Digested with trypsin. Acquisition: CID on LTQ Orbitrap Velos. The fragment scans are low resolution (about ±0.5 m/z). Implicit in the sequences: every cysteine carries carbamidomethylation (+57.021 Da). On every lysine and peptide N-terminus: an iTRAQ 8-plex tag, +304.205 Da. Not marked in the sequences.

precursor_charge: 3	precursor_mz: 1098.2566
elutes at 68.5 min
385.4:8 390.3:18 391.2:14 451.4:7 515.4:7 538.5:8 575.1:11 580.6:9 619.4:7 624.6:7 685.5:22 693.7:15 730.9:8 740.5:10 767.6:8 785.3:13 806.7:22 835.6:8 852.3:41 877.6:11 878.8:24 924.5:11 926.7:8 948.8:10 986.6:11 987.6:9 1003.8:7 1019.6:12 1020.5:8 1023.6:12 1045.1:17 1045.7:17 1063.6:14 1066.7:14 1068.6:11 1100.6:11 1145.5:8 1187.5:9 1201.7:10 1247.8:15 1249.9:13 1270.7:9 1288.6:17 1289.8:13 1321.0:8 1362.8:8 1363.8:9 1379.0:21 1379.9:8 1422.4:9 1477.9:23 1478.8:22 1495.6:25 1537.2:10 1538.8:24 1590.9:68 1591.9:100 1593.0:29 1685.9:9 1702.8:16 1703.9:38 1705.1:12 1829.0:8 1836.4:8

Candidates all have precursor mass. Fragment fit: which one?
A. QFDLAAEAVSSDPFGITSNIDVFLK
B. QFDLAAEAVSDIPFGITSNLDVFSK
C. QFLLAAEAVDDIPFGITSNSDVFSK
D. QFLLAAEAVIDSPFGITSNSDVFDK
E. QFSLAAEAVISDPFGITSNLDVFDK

Candidate C, QFLLAAEAVDDIPFGITSNSDVFSK. Tally of matched b and y ions: 5 for A, 5 for B, 19 for C, 8 for D and 4 for E.

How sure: firm, 99%
Marked peaks:
| m/z | ion |
|---|---|
| 1590.9 | b12 |
| 852.3 | y13^2 |
| 1477.9 | b11 |
| 806.7 | b4 |
| 1478.8 | b11 iso1 |
| 685.5 | y3 |
| 1288.6 | y9 |
| 1702.8 | y13 |
| 693.7 | b3 |
| 1247.8 | b9 |
| 1289.8 | y9 iso1 |
| 1023.6 | y16^2 |
| 877.6 | b5 |
| 1100.6 | y7 |
| 575.1 | b8^2 |
| 986.6 | y6 |
| 948.8 | b6 |
| 1187.5 | y8 |
| 1270.7 | y9-18 |
| 1685.9 | y13-17 |
| 580.6 | b2 |
| 538.5 | y2 |
| 1362.8 | b10 |
| 835.6 | b13-18^2 |
| 451.4 | y1 |
| 624.6 | b9^2 |